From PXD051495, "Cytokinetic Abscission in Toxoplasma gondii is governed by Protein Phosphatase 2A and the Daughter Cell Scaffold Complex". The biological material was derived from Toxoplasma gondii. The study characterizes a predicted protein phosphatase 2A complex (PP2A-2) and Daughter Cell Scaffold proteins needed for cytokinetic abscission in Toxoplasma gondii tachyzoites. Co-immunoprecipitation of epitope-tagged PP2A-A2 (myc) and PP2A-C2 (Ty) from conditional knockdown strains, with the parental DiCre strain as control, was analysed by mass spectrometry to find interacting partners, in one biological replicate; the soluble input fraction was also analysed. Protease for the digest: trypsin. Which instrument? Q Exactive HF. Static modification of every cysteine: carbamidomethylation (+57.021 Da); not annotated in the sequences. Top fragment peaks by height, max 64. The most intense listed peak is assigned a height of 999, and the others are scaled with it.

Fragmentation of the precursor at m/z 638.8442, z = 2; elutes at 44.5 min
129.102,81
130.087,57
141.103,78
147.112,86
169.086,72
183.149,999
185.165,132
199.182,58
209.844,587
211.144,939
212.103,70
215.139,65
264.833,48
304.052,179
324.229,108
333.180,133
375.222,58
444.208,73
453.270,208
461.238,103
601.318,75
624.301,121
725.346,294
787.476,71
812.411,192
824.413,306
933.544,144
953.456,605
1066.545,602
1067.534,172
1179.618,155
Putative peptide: PLIEVTYQGEK
Reliability: 99%
Alternative assignments: none in contention
PTMs: none; Formula: C58H93N13O19; Theoretical neutral mass: 1275.6711 Da; Precursor mass error: +2.2 ppm; Intensity explained: 71%; Cleavages seen: 9 of 10; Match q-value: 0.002; Protein's organism: Toxoplasma gondii; Measured neutral mass: 1275.674 Da; Stretches of unproven order: G9-E10
Annotation:
  147.112 y1+
  333.180 y3+
  461.238 y4+
  624.301 y5+
  725.346 y6+
  824.413 y7+
  953.456 y8+
  1066.545 y9+
  1179.618 y10+
  211.144 b2+
  324.229 b3+
  453.270 b4+
  129.102 y1-H2O+
  130.087 y1-NH3+
  444.208 y4-NH3+
  183.149 a2+